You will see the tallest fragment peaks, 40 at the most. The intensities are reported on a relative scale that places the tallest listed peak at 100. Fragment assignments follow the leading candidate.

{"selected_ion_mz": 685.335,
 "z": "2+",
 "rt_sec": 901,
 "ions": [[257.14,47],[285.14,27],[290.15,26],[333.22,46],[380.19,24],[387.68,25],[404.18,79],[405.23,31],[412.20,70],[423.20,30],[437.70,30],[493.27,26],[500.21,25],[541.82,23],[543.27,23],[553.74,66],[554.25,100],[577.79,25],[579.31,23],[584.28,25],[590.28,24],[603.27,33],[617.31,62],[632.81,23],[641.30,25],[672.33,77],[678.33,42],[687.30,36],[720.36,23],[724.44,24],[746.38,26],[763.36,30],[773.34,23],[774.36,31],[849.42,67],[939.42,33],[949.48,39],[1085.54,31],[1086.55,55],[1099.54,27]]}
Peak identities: 257.14 a2, 285.14 b2, 333.22 y3, 404.18 b3-H2O, 437.70 b7^2, 543.27 y9^2, 553.74 b9-H2O^2, 579.31 y5-H2O, 603.27 b10-H2O^2, 773.34 b6, 849.42 y7, 1085.54 y9
First choice: HFHVHDTYSVK
Probability correct: 95%
Lower-ranked matches: none close
Modifications: none
Intensity explained: 33%
Cleavages seen: 5 of 10
Protein: Uncharacterized protein (EDS130_LOCUS143, A0A813ME70)
Precursor neutral mass: 1368.655 Da

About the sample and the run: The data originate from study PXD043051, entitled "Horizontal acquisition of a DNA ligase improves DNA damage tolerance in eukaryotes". In terms of species, the sample is from Adineta vaga. Sample conditions: material: whole animal soluble protein extract. Proteolysis was carried out with trypsin. Data acquired on timsTOF Pro.